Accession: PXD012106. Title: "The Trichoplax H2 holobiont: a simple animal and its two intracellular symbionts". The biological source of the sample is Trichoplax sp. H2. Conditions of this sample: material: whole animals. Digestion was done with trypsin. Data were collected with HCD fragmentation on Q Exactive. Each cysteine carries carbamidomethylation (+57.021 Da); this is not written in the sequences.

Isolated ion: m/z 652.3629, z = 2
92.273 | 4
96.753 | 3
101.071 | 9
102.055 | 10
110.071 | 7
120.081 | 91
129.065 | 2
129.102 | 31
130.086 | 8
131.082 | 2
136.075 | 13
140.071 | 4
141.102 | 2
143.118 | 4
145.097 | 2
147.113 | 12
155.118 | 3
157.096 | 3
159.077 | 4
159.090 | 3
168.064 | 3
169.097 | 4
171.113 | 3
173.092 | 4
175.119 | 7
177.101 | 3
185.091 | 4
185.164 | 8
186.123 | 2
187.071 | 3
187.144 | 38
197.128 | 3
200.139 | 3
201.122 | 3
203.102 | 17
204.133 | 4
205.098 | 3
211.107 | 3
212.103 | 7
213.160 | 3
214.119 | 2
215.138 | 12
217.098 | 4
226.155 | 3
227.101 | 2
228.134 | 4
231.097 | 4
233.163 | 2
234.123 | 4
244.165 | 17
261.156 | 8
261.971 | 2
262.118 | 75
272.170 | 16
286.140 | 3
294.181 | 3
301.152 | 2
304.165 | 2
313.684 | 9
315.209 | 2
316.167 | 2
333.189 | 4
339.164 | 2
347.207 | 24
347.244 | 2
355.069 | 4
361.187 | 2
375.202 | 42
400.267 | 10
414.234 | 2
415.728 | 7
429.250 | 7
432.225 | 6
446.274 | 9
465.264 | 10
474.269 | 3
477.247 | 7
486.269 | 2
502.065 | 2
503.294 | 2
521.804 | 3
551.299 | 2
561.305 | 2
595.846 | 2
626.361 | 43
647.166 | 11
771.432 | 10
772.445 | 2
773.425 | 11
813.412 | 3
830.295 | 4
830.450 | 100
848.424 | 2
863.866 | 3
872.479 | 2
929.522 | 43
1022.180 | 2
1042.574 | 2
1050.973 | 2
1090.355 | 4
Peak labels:
  102.055 imm. E
  120.081 imm. F
  129.102 internal VG-CO
  157.096 internal VG
  175.119 y1
  177.101 internal GF-CO
  185.164 internal LV-CO
  205.098 internal GF
  213.160 internal LV
  226.155 internal KP
  227.101 internal PE
  234.123 a3
  262.118 b3
  272.170 y2
  304.165 internal VGF
  347.207 a4
  375.202 b4
  400.267 y3
  415.728 y7^2
  446.274 a5
  465.264 y8^2
  474.269 b5
  521.804 y9^2
  626.361 y5
  773.425 y6
  830.450 y7
  929.522 y8
Top candidate: GGFLVGFPEKPR (secure, 99%)
Modifications: none
Monoisotopic mass: 1302.7085 Da
Share of listed intensity explained: 61%
Bonds covered: 8 of 11
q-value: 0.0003
Protein: AB hydrolase-1 domain-containing protein (TRIADDRAFT_64238, B3S705)
Location: 434-445
Neutral mass: 1302.711 Da
Residues the ladder does not order: G1-F3, P8-E9